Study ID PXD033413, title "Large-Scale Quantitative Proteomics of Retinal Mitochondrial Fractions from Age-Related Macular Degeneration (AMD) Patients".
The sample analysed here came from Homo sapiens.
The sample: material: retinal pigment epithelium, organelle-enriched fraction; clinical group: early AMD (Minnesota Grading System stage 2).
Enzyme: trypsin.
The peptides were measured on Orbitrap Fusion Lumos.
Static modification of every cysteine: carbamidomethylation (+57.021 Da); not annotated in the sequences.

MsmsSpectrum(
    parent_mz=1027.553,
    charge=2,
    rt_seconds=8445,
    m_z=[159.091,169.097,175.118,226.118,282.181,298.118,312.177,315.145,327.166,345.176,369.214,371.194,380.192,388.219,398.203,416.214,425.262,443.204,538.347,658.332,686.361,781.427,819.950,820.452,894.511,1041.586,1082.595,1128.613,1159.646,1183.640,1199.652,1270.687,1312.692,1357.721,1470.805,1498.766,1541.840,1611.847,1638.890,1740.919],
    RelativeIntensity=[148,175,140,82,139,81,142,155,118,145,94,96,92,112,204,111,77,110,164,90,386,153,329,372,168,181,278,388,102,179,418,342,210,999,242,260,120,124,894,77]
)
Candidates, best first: {"SSLGAPAISAASFLQDLIHR": 0.99}
Mods: none
Calculated mass: 2053.0956 Da
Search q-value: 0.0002
Species: Homo sapiens
Precursor neutral mass: 2053.091 Da
Fragment assignments:
169.097 internal AP
175.118 y1
226.118 internal GAP
282.181 internal PAI
312.177 y2
327.166 b4-H2O
345.176 b4
369.214 internal PAIS
388.219 a5
398.203 b5-H2O
416.214 b5
425.262 y3
538.347 y4
781.427 y6
819.950 y15²⁺
820.452 y15²⁺+i
894.511 y7
1041.586 y8
1128.613 y9
1199.652 y10
1270.687 y11
1357.721 y12
1470.805 y13
1541.840 y14
1611.847 b17-H2O
1638.890 y15